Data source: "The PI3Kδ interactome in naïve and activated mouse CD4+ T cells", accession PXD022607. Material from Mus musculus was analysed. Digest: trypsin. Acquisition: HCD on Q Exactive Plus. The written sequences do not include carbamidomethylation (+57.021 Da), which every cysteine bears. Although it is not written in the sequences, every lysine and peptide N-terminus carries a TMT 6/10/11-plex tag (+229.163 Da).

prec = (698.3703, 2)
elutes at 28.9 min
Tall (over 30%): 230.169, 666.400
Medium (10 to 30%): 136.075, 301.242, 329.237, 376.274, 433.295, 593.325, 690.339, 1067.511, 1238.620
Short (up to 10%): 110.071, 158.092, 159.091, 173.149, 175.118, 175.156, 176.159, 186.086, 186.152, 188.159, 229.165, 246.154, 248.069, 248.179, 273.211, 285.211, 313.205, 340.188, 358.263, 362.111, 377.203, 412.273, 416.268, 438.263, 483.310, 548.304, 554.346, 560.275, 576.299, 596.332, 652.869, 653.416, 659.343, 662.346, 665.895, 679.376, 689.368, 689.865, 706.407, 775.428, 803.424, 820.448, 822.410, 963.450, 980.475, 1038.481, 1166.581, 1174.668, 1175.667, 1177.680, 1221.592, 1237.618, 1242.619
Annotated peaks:
376.274,y1
433.295,y2
593.325,y3
706.407,y4
820.448,y5
980.475,y6
1067.511,y7
329.237,b1
416.268,b2
576.299,b3
690.339,b4
803.424,b5
963.450,b6
358.263,y1-H2O
301.242,a1
548.304,a3
662.346,a4
775.428,a5
689.368,precursor-H2O(2+)
689.865,precursor-NH3(2+)
362.111,int. SCN
230.169,whole tag
Matches:
* VSCNICGK (confidence 90%)
Mods: only the fixed ones
Formula: C52[13C]8H104N14[15N]2O17S2
Bonds covered: 7 of 7
From protein: Vascular endothelial zinc finger 1 (Vezf1, Q9Z162)
Protein positions: 287-294
Precursor neutral mass: 1394.726 Da
Order taken from the database: none